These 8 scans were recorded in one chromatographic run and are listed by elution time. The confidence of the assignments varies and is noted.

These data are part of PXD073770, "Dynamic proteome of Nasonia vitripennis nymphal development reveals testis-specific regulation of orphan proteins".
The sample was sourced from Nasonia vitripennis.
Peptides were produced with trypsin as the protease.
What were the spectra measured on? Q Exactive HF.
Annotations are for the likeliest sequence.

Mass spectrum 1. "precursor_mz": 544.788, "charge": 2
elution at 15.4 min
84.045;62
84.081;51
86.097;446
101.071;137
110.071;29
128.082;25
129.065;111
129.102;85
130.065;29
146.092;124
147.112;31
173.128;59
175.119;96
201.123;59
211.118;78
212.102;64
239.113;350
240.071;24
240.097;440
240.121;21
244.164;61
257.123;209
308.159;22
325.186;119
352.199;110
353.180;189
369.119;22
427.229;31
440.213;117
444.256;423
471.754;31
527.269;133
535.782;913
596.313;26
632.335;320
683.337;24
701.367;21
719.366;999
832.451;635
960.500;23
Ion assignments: 175.119: y1, 444.256: y4, 632.335: y6, 719.366: y7, 832.451: y8, 960.500: y9, 257.123: b2, 427.229: y4-NH3, 308.159: y6-NH3++, 471.754: y9-H2O++, 239.113: b2-H2O, 240.097: b2-NH3, 352.199: b3-H2O, 353.180: b3-NH3, 440.213: b4-NH3, 101.071: a1, 535.782: precursor-H2O++, 173.128: IS-CO internal, 201.123: IS internal, 84.045: imm Q-NH3, 86.097: imm L/I
Matches:
#1 QQISSTPATR - 99%
Elemental formula: C44H77N15O17; Calculated mass: 1087.5622 Da; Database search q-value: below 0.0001; Stretches of unproven order: S5-T6, P7-T9

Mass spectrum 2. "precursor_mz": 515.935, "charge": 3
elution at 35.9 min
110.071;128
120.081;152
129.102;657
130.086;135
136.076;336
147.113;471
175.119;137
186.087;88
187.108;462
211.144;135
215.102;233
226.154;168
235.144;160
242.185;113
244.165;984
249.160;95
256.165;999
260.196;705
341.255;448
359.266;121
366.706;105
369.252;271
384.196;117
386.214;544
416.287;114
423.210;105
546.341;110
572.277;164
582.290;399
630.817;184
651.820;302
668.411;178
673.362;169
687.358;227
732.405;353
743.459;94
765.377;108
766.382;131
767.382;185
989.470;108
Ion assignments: 147.113: y1, 244.165: y2, 215.102: b2, 651.820: b12++, 129.102: y1-H2O, 130.086: y1-NH3, 226.154: y2-H2O, 235.144: y4-H2O++, 187.108: a2, 110.071: imm H, 120.081: imm F
Matches:
#1 DVVSHSISSFKDPK - 60%

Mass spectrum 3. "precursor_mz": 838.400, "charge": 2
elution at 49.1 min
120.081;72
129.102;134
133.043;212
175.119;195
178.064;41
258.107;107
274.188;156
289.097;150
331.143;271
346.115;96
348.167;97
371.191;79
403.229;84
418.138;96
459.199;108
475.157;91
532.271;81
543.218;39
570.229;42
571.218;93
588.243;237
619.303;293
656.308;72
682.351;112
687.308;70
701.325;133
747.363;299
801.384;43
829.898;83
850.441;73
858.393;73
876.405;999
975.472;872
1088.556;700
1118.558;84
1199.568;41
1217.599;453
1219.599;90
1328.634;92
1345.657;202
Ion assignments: 175.119: y1, 274.188: y2, 403.229: y3, 532.271: y4, 619.303: y5, 747.363: y6, 876.405: y7, 975.472: y8, 1088.556: y9, 1217.599: y10, 1345.657: y11, 331.143: b3, 459.199: b4, 588.243: b5, 701.325: b6, 858.393: y7-H2O, 1328.634: y11-NH3, 570.229: b5-H2O, 571.218: b5-NH3, 258.107: QE internal, 289.097: C[Carbamidomethyl]Q internal, 346.115: GC[Carbamidomethyl]Q internal, 371.191: QEL internal, 418.138: C[Carbamidomethyl]QE internal, 475.157: GC[Carbamidomethyl]QE internal, 133.043: imm C(cam)
Matches:
#1 LGC[Carbamidomethyl]QELVEQSEEVR - 99%
Elemental formula: C68H114N20O27S; Calculated mass: 1674.7883 Da; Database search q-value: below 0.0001; Taxon: Nasonia vitripennis; Stretches of unproven order: L1-C3

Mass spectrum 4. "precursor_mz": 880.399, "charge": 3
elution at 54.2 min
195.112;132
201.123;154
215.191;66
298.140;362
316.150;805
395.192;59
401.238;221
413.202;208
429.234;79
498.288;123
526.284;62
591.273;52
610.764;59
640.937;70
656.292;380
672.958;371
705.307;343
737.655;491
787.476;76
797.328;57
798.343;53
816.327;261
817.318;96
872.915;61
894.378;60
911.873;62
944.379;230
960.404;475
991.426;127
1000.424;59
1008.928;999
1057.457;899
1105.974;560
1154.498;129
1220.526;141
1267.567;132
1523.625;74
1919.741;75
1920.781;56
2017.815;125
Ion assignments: 656.292: y5, 816.327: y6, 944.379: y7, 1057.457: y8, 1220.526: y9, 610.764: y9++, 1523.625: y12, 911.873: y15++, 960.404: y16++, 1008.928: y17++, 1105.974: y19++, 201.123: b2, 316.150: b3, 429.234: b4, 526.284: b5, 1000.424: y17-NH3++, 298.140: b3-H2O, 401.238: a4, 498.288: a5, 195.112: PP internal, 413.202: SDLP internal, 591.273: PPPPSD internal
Matches:
#1 LSDLPPPPPSDTSDYIQC[Carbamidomethyl]PHC[Carbamidomethyl]SR - 99%
Elemental formula: C112H171N31O39S2; Calculated mass: 2638.1792 Da; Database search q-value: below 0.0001; Stretches of unproven order: L1-S2, P9-D11, T12-D14, P19-R23

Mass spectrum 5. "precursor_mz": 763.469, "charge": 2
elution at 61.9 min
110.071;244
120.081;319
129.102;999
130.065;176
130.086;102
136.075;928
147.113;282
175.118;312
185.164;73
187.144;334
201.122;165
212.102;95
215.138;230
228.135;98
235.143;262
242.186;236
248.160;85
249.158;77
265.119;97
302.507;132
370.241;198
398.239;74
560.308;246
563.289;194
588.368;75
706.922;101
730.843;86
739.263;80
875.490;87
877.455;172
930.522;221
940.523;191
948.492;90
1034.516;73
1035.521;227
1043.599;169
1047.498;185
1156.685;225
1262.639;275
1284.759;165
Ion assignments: 147.113: y1, 248.160: y2, 588.368: y5, 930.522: y8, 1043.599: y9, 1156.685: y10, 1284.759: y11, 706.922: y12++, 242.186: b2, 370.241: b3, 129.102: y1-H2O, 130.086: y1-NH3
Matches:
#1 IKQLLDQVVQITK - 99%
Elemental formula: C69H124N18O20; Calculated mass: 1524.9239 Da; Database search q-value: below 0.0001; Taxon: Nasonia vitripennis; Stretches of unproven order: D6-V8, V9-I11

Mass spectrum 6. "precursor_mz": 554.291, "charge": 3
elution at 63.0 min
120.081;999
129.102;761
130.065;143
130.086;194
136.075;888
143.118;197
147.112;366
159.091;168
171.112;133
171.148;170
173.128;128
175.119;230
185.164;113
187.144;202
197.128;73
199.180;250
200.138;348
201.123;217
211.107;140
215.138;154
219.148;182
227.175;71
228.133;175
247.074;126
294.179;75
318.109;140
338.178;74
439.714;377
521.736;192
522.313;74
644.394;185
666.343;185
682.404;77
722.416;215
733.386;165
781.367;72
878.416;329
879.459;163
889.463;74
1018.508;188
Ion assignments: 175.119: y1, 889.463: y7, 1018.508: y8, 247.074: b2, 318.109: b3
Matches:
#1 MDAVLIELEQSEKR - 90%
Elemental formula: C70H121N19O25S; Calculated mass: 1659.8502 Da; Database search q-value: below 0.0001; Stretches of unproven order: M1-D2, V4-I6, L8-K13

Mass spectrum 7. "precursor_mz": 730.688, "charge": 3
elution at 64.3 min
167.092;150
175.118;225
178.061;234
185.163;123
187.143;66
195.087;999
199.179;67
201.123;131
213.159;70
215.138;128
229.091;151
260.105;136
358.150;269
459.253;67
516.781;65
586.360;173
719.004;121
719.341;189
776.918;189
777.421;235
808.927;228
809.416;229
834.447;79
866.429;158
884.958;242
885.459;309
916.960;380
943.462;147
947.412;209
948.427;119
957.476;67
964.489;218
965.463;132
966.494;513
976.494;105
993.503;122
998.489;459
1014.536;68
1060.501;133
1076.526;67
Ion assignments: 175.118: y1, 516.781: y8++, 808.927: y14++, 866.429: y15++, 916.960: y16++, 998.489: y17++, 195.087: b2, 358.150: b3, 776.918: y14-CH4SO++, 884.958: y16-CH4SO++, 966.494: y17-CH4SO++, 167.092: a2, 777.421: y14-CH4SO++ isotope, 885.459: y16-CH4SO++ isotope
Matches:
#1 GHYTDGAELVDNVM[Oxidation]EVIRR - 90%
Elemental formula: C92H148N28O32S; Calculated mass: 2189.0535 Da; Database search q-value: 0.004; Taxon: Nasonia vitripennis; Stretches of unproven order: G1-H2, G6-D11, N12-R18

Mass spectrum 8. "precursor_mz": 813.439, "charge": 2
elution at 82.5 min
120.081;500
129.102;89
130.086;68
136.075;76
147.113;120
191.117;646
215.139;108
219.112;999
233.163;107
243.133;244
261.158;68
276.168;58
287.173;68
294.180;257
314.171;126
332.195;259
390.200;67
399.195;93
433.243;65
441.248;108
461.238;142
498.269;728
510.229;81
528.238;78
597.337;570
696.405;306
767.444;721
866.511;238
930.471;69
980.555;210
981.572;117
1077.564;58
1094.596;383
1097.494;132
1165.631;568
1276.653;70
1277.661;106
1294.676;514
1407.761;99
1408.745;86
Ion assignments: 147.113: y1, 294.180: y2, 441.248: y3, 498.269: y4, 597.337: y5, 696.405: y6, 767.444: y7, 866.511: y8, 980.555: y9, 1094.596: y10, 1165.631: y11, 1294.676: y12, 1407.761: y13, 219.112: b2, 332.195: b3, 461.238: b4, 930.471: b9, 129.102: y1-H2O, 130.086: y1-NH3, 276.168: y2-H2O, 1077.564: y10-NH3, 191.117: a2, 433.243: a4, 215.139: IE-CO internal, 233.163: FI-CO internal, 243.133: IE internal, 261.158: FI internal, 314.171: IEA internal, 390.200: FIE internal, 399.195: ANNV internal, 120.081: imm F
Matches:
#1 AFIEANNVAVVGFFK - 99%
Elemental formula: C78H116N18O20; Calculated mass: 1624.8613 Da; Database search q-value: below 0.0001; Taxon: Nasonia vitripennis; Stretches of unproven order: A1-F2